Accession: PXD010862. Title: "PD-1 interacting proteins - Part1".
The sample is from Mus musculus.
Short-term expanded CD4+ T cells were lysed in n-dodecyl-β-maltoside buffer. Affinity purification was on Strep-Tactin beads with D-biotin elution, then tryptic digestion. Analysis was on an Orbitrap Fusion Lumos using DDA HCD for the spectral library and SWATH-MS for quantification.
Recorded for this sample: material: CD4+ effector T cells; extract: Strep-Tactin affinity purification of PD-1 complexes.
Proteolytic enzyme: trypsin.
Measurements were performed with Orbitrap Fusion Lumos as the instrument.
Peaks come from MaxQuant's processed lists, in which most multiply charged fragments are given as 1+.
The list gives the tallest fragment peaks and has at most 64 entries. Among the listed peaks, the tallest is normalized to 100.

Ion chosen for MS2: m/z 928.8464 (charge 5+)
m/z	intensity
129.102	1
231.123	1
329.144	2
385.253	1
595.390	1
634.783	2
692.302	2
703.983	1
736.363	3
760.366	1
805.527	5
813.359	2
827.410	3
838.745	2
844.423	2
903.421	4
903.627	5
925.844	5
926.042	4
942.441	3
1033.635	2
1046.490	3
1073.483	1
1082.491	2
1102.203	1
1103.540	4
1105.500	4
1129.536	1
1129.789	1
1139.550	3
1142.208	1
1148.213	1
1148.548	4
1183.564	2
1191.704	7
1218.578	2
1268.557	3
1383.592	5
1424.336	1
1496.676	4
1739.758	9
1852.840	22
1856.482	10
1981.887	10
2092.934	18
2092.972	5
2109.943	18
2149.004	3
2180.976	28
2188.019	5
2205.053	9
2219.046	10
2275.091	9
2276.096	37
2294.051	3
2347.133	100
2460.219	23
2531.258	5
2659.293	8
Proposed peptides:
1. KHEAFESDLAAHQDRVEQIAAIAQELNELDYYDSHNVNTR (90%)
PTMs: none
Elemental formula: C199H303N59O70
Matched intensity: 73%
Bonds covered: 18 of 39
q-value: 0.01
Protein match: Alpha-actinin-4 (Actn4, P57780)
Protein positions: 456-495
Order taken from the database: K1-H2, E3-H12, Q13-Q18, S34-R40
Matched peaks:
2347.13  b21
2276.10  b20
2180.98  y18
2460.22  b22
1852.84  y15
2109.94  y17
1981.89  y16
2205.05  b19
1739.76  y14
2659.29  b24
2188.02  y38 2+
1383.59  y11
2531.26  b23
1496.68  y12
1105.50  y9
2294.05  y19
827.41  y7
1268.56  y10
1046.49  b18 2+
942.44  y8
1218.58  y21 2+
692.30  y11 2+
634.78  y10 2+
813.36  y13 2+
844.42  b23 3+
329.14  internal AQE
703.98  y17 3+
1102.20  y28 3+